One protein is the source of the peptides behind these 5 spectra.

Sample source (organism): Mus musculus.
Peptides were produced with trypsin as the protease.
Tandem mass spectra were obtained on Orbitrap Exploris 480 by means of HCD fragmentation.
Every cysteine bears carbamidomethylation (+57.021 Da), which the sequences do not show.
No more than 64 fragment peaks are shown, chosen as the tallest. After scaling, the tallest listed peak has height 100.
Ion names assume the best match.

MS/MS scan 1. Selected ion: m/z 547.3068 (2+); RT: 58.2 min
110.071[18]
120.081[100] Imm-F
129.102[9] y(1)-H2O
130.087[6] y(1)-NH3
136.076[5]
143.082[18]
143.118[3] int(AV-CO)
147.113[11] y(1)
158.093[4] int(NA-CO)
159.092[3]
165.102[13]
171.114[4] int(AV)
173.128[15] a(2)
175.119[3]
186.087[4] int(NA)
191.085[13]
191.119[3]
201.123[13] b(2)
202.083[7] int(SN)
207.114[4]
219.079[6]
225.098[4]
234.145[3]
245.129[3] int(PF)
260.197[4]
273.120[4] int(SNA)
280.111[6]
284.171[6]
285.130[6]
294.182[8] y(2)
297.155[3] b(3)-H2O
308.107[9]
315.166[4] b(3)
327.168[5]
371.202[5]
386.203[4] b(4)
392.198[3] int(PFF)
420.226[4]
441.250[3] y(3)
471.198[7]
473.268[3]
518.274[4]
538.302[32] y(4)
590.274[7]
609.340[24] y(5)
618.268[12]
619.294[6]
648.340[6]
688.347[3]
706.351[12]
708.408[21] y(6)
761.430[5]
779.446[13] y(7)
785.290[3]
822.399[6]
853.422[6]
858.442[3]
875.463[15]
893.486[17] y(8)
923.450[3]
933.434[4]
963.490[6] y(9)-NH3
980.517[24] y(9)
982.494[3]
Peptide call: ISNAVAPFFK, 99%

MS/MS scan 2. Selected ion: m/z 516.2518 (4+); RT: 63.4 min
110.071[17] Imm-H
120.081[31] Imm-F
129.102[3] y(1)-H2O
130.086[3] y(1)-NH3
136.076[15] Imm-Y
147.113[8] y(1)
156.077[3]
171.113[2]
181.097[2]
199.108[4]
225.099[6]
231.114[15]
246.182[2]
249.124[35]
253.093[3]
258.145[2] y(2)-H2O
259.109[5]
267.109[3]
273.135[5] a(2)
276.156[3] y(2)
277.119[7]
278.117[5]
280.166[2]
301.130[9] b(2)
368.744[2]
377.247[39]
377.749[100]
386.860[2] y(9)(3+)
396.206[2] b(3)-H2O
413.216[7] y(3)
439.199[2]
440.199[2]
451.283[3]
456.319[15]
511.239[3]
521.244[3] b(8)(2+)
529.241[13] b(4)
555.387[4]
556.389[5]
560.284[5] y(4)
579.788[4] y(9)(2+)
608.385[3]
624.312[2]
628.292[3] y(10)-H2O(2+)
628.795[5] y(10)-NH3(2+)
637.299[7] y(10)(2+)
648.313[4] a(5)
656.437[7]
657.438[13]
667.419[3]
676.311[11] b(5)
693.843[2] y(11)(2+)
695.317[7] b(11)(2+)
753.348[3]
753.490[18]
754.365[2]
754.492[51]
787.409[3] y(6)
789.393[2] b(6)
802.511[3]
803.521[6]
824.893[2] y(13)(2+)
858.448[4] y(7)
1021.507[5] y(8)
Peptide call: HYLDFIN(+0.98)HYANLFHEK, 99%

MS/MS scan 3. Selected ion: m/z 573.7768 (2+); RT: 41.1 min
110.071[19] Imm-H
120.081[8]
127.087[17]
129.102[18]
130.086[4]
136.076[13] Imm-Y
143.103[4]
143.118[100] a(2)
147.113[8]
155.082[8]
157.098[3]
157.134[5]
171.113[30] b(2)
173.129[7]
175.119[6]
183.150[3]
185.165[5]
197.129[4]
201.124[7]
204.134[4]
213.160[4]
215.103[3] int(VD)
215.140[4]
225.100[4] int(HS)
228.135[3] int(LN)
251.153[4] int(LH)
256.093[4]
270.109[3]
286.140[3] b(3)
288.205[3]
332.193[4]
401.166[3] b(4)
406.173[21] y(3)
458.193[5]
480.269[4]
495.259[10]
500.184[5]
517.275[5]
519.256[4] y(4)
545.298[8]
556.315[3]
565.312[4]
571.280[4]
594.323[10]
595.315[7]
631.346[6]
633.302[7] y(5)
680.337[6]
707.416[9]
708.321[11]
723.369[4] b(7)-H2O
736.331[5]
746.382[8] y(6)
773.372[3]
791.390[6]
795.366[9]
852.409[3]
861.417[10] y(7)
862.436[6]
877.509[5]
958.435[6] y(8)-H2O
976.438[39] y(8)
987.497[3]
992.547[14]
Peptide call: AVDDLNLHSY, 99%

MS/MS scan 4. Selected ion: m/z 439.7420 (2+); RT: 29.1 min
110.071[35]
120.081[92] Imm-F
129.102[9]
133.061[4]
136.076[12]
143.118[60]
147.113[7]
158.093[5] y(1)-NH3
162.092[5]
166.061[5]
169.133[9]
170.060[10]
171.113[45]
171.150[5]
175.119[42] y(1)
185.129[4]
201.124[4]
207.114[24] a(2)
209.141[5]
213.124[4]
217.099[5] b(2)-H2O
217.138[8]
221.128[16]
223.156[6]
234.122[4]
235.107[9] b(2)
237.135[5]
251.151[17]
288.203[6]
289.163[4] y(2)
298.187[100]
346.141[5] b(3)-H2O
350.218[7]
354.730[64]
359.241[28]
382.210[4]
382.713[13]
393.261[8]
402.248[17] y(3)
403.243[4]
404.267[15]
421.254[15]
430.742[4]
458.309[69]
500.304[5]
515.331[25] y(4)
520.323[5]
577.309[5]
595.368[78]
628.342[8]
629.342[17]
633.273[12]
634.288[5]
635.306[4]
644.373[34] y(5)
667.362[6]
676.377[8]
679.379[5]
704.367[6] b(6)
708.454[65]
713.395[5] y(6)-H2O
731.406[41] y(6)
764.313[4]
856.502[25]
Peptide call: FSEILNR, 99%

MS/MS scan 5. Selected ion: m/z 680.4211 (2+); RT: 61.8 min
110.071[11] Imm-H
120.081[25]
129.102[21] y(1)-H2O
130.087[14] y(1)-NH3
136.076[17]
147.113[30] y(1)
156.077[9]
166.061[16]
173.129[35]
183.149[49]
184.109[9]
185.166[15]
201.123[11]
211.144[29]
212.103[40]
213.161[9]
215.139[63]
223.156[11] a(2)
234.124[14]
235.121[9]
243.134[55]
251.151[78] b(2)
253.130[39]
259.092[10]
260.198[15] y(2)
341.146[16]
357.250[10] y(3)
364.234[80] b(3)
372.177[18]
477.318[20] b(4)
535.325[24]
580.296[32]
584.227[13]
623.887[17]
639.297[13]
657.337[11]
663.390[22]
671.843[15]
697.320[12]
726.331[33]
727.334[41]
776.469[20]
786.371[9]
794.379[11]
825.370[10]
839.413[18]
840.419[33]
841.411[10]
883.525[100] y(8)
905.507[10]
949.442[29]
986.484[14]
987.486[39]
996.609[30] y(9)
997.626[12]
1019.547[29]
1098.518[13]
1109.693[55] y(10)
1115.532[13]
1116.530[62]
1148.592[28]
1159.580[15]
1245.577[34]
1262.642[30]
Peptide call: LHLIPQTLSPLK, 99%

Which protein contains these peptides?
Cytoplasmic dynein 1 heavy chain 1 (Dync1h1, Q9JHU4).